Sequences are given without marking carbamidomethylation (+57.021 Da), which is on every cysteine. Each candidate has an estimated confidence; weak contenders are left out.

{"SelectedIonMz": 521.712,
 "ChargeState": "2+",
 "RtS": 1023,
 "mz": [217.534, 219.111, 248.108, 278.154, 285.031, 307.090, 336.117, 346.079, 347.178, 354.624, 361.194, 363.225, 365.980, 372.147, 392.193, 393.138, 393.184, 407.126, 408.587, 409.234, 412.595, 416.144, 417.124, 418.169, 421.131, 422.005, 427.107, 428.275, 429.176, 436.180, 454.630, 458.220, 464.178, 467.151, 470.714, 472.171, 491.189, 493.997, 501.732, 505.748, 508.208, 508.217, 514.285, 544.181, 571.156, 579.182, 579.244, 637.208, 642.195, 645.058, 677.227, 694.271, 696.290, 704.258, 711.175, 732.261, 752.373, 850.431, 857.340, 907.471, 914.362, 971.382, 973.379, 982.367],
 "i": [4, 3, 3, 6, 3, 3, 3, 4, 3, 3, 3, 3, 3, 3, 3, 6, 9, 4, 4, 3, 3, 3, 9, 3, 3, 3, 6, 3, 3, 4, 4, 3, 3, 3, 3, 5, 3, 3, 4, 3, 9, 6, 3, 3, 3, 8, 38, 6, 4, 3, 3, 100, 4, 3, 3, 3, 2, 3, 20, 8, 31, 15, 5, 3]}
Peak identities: 278.154 (y2) | 336.117 (int GYD) | 393.184 (y3) | 417.124 (int DADD) | 429.176 (y7^2) | 436.180 (a5) | 464.178 (b5) | 491.189 (y4-NH3) | 508.208 (y4) | 579.244 (y5) | 694.271 (y6) | 857.340 (y7) | 914.362 (y8) | 971.382 (y9)
Sequence: AGGYDADDMK
Match confidence: very high, 99%
Close rivals: -
PTMs: none
Elemental formula: C42H63N11O18S
Monoisotopic mass: 1041.4073 Da
Bonds covered: 8 of 9
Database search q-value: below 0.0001
Species: Caulobacter vibrioides
Observed mass: 1041.409 Da
Stretches of unproven order: M9-K10

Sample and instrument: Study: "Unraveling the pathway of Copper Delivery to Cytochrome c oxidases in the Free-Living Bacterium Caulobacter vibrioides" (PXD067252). Sample species: Caulobacter vibrioides NA1000. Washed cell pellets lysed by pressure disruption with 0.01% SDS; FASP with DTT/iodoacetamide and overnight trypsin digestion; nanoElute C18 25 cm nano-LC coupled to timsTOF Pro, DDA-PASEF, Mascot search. Sample conditions: strain: NA1000; material: whole cells. The peptides come from proteins digested with trypsin. The measurements were made on timsTOF Pro.